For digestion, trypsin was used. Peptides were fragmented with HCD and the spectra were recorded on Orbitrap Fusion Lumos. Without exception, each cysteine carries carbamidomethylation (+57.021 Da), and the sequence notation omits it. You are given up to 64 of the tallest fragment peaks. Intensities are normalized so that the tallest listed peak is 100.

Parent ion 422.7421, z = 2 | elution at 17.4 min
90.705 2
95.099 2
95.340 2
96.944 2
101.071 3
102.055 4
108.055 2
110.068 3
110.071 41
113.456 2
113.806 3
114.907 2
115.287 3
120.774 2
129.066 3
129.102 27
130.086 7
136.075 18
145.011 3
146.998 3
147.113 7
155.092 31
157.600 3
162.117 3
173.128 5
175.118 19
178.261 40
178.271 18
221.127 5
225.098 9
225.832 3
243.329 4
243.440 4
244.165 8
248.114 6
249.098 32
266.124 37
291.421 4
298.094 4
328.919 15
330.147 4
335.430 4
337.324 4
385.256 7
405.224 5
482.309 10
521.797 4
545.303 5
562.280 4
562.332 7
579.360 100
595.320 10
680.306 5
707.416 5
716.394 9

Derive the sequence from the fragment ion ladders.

The uncharged mass of the precursor at m/z 422.7421 (2+) is 843.470 Da.

The y ions, taken from the C-terminus, build up from water plus a proton (19.018):
y1 175.118: +156.100 = R
y3 385.256: +210.138 = maybe L/I + P; order not shown
y4 482.309: +97.053 = P
y5 579.360: +97.051 = P
y6 707.416: +128.056 = Q
Beyond the last y ion, up to the whole peptide (MH+): 137.06 = H

Together the steps give HQPP[gap 210.138]R, with each open stretch written as its mass.

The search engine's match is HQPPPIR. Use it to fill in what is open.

- PI: calculated 210.137, observed 210.138
The peptide's calculated mass is 843.472 Da.

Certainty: firm
Peak assignments:
101.071	imm. Q
110.071	imm. H
175.118	y1
248.114	b2-H2O
249.098	b2-NH3
266.124	b2
385.256	y3
482.309	y4
562.332	y5-NH3
579.360	y5
707.416	y6